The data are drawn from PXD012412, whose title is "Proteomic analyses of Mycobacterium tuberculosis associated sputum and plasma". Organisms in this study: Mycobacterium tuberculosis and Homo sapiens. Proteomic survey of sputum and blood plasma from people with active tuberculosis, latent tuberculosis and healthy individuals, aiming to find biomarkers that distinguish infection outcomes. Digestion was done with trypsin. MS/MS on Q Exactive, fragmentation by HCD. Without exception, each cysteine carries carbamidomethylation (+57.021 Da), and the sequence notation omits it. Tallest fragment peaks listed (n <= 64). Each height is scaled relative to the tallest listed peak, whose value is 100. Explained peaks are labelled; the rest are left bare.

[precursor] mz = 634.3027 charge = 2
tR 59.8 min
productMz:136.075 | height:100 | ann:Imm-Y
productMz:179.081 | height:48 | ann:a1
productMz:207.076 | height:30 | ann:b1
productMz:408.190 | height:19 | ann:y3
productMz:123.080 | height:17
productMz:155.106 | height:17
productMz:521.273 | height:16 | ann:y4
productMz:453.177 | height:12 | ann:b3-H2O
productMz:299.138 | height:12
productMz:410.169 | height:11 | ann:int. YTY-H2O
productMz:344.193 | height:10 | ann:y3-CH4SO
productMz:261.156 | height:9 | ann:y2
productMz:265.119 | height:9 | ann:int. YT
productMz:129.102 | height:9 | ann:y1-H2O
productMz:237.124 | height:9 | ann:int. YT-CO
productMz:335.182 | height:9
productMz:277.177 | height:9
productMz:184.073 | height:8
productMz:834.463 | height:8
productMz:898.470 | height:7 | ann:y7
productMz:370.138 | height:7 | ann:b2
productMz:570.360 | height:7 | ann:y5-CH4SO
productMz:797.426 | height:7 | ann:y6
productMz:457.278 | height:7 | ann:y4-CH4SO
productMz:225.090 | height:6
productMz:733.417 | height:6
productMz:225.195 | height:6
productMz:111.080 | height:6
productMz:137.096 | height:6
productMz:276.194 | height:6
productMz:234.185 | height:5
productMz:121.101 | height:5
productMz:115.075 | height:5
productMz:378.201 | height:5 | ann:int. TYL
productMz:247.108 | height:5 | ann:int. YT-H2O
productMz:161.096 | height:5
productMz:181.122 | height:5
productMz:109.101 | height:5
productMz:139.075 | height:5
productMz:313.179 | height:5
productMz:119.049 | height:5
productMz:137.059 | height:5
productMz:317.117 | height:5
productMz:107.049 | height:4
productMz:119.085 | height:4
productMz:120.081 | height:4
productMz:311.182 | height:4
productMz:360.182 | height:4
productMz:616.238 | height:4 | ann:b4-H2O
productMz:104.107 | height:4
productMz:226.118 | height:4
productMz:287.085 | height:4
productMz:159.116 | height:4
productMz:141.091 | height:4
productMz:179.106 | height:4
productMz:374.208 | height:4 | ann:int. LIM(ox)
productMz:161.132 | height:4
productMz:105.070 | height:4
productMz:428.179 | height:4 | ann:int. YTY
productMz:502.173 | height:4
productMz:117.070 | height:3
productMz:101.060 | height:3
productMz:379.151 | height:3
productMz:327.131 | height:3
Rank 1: (carb)-YYTYLIM(ox)NK [fairly high, 90%]
Elemental formula: C59H86N12O17S
Calculated mass: 1266.5955 Da
Error: -3.6 ppm
Explained intensity: 59%
Backbone bonds with an ion: 6 of 8
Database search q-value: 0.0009
From protein: Complement C3 (C3, P01024)
Taxon: Homo sapiens
Measured neutral mass: 1266.591 Da